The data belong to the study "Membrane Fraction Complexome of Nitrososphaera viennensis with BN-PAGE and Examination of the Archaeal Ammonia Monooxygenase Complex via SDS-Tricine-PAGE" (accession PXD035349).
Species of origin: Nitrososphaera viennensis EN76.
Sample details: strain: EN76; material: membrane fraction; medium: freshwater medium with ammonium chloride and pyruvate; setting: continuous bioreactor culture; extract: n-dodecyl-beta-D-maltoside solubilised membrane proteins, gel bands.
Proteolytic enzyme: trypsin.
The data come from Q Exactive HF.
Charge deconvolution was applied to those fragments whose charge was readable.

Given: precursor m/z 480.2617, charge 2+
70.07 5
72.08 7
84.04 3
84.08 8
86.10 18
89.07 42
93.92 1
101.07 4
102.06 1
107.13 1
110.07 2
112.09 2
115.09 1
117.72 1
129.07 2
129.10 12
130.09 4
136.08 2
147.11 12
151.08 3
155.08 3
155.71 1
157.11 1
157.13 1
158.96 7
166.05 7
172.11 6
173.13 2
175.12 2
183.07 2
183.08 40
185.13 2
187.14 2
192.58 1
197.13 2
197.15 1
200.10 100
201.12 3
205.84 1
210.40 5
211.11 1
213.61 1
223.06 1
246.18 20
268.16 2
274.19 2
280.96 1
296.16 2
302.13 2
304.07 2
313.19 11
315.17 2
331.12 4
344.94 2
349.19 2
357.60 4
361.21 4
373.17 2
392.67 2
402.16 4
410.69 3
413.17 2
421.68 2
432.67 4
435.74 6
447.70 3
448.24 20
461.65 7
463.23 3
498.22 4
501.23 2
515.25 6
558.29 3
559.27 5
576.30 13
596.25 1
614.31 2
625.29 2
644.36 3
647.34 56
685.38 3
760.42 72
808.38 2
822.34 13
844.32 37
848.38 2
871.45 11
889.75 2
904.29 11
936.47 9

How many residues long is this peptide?
Length: 9 residues.

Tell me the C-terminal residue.
Lysine, i.e. K.

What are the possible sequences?
AQIAQSDVK, 99%

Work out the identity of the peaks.
- y1, 147.11
- y2, 246.18
- y3, 361.21
- y4, 448.24
- y5, 576.30
- y6, 647.34
- y7, 760.42
- b2, 200.10
- b3, 313.19
- y1-H2O, 129.10
- y1-NH3, 130.09
- y5-H2O, 558.29
- y5-NH3, 559.27
- y6-H2O²⁺, 315.17
- y8-NH3, 871.45
- y8-H2O²⁺, 435.74
- b2-NH3, 183.08
- b3-NH3, 296.16
- a2, 172.11
- IA-CO internal, 157.13
- IA internal, 185.13
- SDV internal, 302.13
- QSD internal, 331.12
- AQSD internal, 402.16
- immonium V, 72.08
- immonium Q-NH3, 84.04
- immonium K-NH3, 84.08
- immonium L/I, 86.10
- immonium Q, 101.07